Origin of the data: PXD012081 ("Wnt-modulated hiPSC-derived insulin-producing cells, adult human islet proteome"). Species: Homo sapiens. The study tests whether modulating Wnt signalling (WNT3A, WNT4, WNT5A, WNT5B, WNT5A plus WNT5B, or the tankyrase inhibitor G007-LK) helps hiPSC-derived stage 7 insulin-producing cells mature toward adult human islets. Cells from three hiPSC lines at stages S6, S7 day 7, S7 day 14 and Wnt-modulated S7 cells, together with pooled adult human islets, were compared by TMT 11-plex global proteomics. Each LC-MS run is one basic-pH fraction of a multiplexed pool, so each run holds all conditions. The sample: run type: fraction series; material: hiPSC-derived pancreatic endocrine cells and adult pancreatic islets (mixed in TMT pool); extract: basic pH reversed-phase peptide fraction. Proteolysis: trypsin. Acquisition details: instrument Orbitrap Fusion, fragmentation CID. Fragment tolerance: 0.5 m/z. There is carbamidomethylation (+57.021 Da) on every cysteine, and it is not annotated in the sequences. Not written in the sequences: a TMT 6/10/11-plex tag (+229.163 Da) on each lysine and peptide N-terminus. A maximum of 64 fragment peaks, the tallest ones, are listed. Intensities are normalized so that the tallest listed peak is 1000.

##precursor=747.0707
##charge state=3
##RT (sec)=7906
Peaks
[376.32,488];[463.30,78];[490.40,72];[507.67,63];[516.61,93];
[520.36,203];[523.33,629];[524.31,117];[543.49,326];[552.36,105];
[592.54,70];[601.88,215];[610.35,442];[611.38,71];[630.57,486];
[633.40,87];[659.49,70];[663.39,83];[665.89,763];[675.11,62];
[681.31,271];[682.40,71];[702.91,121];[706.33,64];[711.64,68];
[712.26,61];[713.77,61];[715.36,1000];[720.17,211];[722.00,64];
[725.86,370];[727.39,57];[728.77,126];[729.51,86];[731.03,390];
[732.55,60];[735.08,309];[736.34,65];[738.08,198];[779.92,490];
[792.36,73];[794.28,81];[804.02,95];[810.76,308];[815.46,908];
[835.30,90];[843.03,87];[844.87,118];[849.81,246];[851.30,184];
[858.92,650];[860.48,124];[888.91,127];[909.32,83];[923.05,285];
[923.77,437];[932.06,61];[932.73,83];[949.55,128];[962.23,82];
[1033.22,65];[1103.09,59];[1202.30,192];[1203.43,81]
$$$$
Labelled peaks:
  376.32 y1
  523.33 y2
  610.35 y3
  681.31 y4
  909.32 y6
  860.48 b6
  552.36 b9++
  601.88 b10++
  630.57 b11++
  665.89 b12++
  715.36 b13++
  779.92 b14++
  815.46 b15++
  858.92 b16++
  932.73 b17++
  663.39 y4-H2O
  792.36 y5-H2O
  543.49 b9-H2O++
  706.33 b13-H2O++
  923.77 b17-H2O++
  524.31 y2 isotope
  611.38 y3 isotope
  682.40 y4 isotope
Candidates:
* TSDPTEATAVGAVEASFK (prob. 0.99)
Chemical formula: C92[13C]8H161N21[15N]2O34
Backbone bonds with an ion: 10 of 17
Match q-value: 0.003
Protein: Pyruvate kinase PKM (PKM, P14618)
Protein positions: 405-422
Organism: Homo sapiens
Peptide ends: one end was not made by the enzyme
Residues the ladder does not order: T1-E6, A7-A9